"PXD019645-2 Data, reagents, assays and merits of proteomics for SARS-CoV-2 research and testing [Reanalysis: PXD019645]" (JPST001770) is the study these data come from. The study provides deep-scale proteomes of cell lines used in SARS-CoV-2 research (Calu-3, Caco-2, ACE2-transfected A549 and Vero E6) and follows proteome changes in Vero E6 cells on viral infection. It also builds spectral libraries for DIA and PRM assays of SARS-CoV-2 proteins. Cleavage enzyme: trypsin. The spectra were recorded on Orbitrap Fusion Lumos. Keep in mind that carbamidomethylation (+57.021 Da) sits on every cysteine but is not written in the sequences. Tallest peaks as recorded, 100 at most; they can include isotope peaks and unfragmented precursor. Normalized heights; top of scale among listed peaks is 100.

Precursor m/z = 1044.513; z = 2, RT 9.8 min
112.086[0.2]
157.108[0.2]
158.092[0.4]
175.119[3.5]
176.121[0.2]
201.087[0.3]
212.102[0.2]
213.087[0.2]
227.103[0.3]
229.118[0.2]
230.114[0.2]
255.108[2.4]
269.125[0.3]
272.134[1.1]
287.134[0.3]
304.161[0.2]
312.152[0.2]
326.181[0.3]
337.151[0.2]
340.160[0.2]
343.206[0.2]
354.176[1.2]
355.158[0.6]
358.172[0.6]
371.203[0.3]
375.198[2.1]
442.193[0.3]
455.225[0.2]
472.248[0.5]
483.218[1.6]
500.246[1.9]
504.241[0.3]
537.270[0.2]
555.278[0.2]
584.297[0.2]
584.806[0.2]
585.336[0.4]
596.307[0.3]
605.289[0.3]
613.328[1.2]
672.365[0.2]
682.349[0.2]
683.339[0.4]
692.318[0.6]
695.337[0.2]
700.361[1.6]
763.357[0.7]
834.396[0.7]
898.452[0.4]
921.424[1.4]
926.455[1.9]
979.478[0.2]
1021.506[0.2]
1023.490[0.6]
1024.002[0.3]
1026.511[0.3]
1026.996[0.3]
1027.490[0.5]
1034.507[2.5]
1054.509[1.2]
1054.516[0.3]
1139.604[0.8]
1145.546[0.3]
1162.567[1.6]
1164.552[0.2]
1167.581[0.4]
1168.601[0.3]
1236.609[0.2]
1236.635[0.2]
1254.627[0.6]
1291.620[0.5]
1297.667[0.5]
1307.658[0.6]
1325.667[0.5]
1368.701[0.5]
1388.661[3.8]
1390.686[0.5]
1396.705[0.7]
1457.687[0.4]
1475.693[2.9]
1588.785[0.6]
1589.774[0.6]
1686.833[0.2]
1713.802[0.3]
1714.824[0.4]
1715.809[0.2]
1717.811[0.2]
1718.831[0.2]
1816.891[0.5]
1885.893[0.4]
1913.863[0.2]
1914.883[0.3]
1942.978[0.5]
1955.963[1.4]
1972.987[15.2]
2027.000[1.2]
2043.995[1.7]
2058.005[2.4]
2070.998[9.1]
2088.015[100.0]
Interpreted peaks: [(175.119, "y1 +R"), (304.161, "y2 +E"), (375.198, "y3 +A"), (504.241, "y4 +E"), (605.289, "y5 +T"), (692.318, "y6 +S"), (763.357, "y7 +A"), (834.396, "y8 +A"), (921.424, "y9 +S"), (1034.507, "y10 +L"), (1162.567, "y11 +Q"), (1291.620, "y12 +E"), (1388.661, "y13 +P"), (1475.693, "y14 +S"), (1588.785, "y15 +I"), (1717.811, "y16 +E"), (1816.891, "y17 +V"), (1972.987, "y18 +R"), (272.134, "b2 +DR"), (371.203, "b3 +V"), (500.246, "b4 +E"), (613.328, "b5 +I"), (700.361, "b6 +S"), (926.455, "b8 +PE"), (1054.509, "b9 +Q"), (584.297, "b10(2+) +L"), (1254.627, "b11 +S"), (1325.667, "b12 +A"), (1396.705, "b13 +A"), (157.108, "y1-H2O"), (158.092, "y1-NH3"), (287.134, "y2-NH3"), (358.172, "y3-NH3"), (1145.546, "y11-NH3"), (1457.687, "y14-H2O"), (1955.963, "y18-NH3"), (255.108, "b2-NH3"), (354.176, "b3-NH3"), (483.218, "b4-NH3"), (596.307, "b5-NH3"), (682.349, "b6-H2O"), (683.339, "b6-NH3"), (1236.609, "b11-H2O"), (1307.658, "b12-H2O"), (343.206, "a3"), (472.248, "a4"), (585.336, "a5"), (672.365, "a6"), (1026.511, "a9"), (1297.667, "a12"), (1368.701, "a13"), (2088.015, "precursor"), (212.102, "internal-SAA-H2O"), (230.114, "internal-SAA"), (337.151, "internal-PEQ-H2O"), (355.158, "internal-PEQ"), (442.193, "internal-SPEQ"), (555.278, "internal-PEQLS"), (112.086, "imm R-NH3"), (176.121, "y1 iso1")]
Suggested sequence: DRVEISPEQLSAASTEAER, 99%
PTMs: none; Elemental formula: C85H142N26O35; Monoisotopic mass: 2087.0131 Da; Order not fixed by the main ion series: none